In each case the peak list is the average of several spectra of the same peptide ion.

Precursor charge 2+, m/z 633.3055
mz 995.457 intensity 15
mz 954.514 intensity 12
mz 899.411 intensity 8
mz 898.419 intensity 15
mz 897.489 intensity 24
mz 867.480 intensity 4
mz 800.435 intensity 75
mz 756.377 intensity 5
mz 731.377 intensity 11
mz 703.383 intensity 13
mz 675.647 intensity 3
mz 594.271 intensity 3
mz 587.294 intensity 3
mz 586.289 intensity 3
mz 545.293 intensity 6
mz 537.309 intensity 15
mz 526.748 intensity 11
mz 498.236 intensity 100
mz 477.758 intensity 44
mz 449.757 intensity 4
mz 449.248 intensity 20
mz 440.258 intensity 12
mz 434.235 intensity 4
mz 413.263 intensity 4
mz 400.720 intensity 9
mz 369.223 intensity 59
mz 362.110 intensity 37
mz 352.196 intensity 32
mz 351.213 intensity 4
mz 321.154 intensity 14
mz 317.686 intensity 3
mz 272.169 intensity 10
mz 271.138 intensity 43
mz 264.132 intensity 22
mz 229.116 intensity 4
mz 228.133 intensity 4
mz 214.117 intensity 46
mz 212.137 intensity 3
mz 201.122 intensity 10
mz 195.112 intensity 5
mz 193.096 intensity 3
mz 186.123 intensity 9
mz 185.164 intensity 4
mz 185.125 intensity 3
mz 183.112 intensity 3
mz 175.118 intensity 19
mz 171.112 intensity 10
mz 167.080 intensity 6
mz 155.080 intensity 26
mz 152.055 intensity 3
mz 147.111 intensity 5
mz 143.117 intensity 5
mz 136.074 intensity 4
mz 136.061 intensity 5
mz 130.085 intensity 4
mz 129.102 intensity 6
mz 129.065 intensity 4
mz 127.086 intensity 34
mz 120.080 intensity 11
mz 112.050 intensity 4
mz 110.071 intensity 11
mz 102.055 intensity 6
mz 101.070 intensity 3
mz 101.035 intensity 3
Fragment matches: 147.11 [y1 +K] | 317.69 [y5^2] | 898.42 [y7 +PS[Phospho]] | 995.46 [y8 +P] | 498.24 [y8^2] | 271.14 [b3 +AAQ] | 129.10 [y1-H2O] | 130.09 [y1-NH3] | 201.12 [y2-NH3] | 703.38 [y6-H3PO4] | 352.20 [y6-H3PO4^2] | 800.44 [y7-H3PO4] | 400.72 [y7-H3PO4^2] | 897.49 [y8-H3PO4] | 449.25 [y8-H3PO4^2] | 195.11 [int(PP)] | 362.11 [int(PPS[Phospho])] | 101.07 [Imm-Q] | 136.07 [Imm-Y] | 449.76 [y8-H3PO4^2 13C] | 899.41 [y7 13C]
First choice: AAQPPS[Phospho]RYPAK
Probability correct: 0.99
Also possible: -
Theoretical neutral mass: 1264.5965 Da | Bond coverage: 4 of 10

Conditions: Sample: Mus musculus. Fragmentation mode: HCD.